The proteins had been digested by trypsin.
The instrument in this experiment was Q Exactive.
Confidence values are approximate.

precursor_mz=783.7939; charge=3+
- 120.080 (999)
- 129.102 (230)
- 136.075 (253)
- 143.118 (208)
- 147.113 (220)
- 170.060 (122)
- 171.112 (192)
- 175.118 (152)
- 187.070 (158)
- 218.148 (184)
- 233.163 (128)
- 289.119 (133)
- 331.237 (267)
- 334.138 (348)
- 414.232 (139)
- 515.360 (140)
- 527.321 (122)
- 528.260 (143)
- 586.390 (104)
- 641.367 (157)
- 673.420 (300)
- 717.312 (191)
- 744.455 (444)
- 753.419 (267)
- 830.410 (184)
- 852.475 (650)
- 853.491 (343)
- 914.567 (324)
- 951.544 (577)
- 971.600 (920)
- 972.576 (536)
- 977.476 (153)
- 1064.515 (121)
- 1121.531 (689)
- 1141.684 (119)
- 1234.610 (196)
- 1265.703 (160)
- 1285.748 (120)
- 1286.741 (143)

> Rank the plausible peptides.
VPEKLDAVVIGSGIGGLASAAILAK - 99%

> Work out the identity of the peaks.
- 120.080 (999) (n/a)
- 129.102 (230) (y1-H2O)
- 136.075 (253) (n/a)
- 143.118 (208) (internal AV-CO)
- 147.113 (220) (y1)
- 170.060 (122) (n/a)
- 171.112 (192) (internal AV)
- 175.118 (152) (n/a)
- 187.070 (158) (internal DA)
- 218.148 (184) (y2)
- 233.163 (128) (n/a)
- 289.119 (133) (n/a)
- 331.237 (267) (y3)
- 334.138 (348) (n/a)
- 414.232 (139) (n/a)
- 515.360 (140) (y5)
- 527.321 (122) (n/a)
- 528.260 (143) (n/a)
- 586.390 (104) (y6)
- 641.367 (157) (n/a)
- 673.420 (300) (y7)
- 717.312 (191) (n/a)
- 744.455 (444) (y8)
- 753.419 (267) (b7)
- 830.410 (184) (n/a)
- 852.475 (650) (b8)
- 853.491 (343) (n/a)
- 914.567 (324) (y10)
- 951.544 (577) (b9)
- 971.600 (920) (y11)
- 972.576 (536) (n/a)
- 977.476 (153) (n/a)
- 1064.515 (121) (n/a)
- 1121.531 (689) (n/a)
- 1141.684 (119) (y13)
- 1234.610 (196) (n/a)
- 1265.703 (160) (b13)
- 1285.748 (120) (y15)
- 1286.741 (143) (y15 isotope)

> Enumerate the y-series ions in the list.
y1, y2, y3, y5, y6, y7, y8, y10, y11, y13 and y15.

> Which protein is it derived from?
All-trans-retinol 13,14-reductase (Retsat, A0ABK0LTG2), residues 63 to 87.

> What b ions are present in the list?
b7, b8, b9 and b13.

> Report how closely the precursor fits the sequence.
Expected m/z 783.7966; deviation -3.4 ppm.